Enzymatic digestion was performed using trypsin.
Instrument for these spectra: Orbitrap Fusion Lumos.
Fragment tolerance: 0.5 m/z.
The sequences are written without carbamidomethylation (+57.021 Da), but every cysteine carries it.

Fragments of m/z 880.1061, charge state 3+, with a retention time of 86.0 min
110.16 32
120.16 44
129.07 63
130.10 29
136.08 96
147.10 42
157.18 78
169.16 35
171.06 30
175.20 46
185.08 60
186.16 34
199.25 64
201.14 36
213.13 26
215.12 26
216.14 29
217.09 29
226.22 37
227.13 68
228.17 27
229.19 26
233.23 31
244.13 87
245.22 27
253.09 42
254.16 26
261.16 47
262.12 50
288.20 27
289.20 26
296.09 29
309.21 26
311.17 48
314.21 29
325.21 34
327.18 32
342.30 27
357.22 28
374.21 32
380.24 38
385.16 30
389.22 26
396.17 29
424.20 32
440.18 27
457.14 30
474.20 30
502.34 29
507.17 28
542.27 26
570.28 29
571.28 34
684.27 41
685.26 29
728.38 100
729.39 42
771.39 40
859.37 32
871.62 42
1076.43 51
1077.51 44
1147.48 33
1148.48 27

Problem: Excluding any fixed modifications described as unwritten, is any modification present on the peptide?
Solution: Yes, the peptide has oxidation on M5.

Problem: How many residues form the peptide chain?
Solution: The peptide is 25 residues long.

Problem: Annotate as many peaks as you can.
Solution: {"y1": 175.20, "b3": 311.17, "y3": 389.22, "b4": 424.20, "y4": 502.34, "b5": 571.28, "b6": 684.27, "y6": 728.38, "y6 M+1": 729.39, "b7": 771.39, "y7": 859.37, "y9": 1076.43, "y10": 1147.48, "y10 M+1": 1148.48}

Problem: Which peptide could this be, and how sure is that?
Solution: NPVLM[Oxidation]LSPGPGVPSEAGCMPELLTR 99%

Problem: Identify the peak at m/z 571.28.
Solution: That peak, m/z 571.28, is b5: the first 5 residues (NPVLM), charge 1+.

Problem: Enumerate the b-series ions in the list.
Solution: b3, b4, b5, b6 and b7.

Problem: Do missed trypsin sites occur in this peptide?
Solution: No site was missed.

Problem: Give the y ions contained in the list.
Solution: y1, y3, y4, y6, y7, y9 and y10.